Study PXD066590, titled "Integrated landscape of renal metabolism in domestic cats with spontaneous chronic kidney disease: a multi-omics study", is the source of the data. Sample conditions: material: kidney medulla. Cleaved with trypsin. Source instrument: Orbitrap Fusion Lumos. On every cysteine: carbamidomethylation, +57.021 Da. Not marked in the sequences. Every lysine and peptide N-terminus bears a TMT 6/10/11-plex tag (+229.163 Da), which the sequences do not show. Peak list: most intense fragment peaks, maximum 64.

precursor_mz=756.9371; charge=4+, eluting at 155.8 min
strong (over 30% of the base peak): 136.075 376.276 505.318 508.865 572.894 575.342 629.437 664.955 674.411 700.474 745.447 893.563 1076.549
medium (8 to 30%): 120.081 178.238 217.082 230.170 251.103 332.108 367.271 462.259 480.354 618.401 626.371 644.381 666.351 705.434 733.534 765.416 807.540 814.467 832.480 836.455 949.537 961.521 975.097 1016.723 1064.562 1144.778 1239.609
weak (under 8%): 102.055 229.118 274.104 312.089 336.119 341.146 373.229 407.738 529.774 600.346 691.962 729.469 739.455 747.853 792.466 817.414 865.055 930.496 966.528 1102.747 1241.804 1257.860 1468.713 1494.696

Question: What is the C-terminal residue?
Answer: K, lysine.

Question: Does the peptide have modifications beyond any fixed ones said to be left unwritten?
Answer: No.

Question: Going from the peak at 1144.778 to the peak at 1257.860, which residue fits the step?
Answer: The step is 113.082; leucine or isoleucine (L/I) has residue mass 113.084 and matches it.

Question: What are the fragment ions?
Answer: imm. E 102.06, imm. Y 136.08, int SE 217.08, cleaved tag 230.17, int GDT 274.10, int SED 332.11, int DYG 336.12, y2(2+) 367.27, y1 376.28, b2 462.26, y4(2+) 480.35, y5(2+) 508.87, y6(2+) 572.89, b3 575.34, y7(2+) 629.44, y8(2+) 664.96, b4 674.41, y9-NH3(2+) 691.96, y9(2+) 700.47, y2 733.53, b5 745.45, y11(2+) 807.54, b6-H2O 814.47, b6 832.48, y12(2+) 865.06, y13(2+) 893.56, b7 961.52, y14(2+) 975.10, y5 1016.72, b8 1076.55, y6 1144.78, b9 1239.61, y7 1257.86, b12-H2O 1494.70

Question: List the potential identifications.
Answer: MTLVASEDYGDTLAAIQGLLKK
P(correct): 99%
Not ruled out: -

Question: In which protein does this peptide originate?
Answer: Spectrin alpha, non-erythrocytic 1 (SPTAN1, A0ABI8AFI9), residues 1895 to 1916.

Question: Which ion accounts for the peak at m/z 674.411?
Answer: The peak at m/z 674.411 comes from b4, that is, the first 4 residues (MTLV), charge 1+.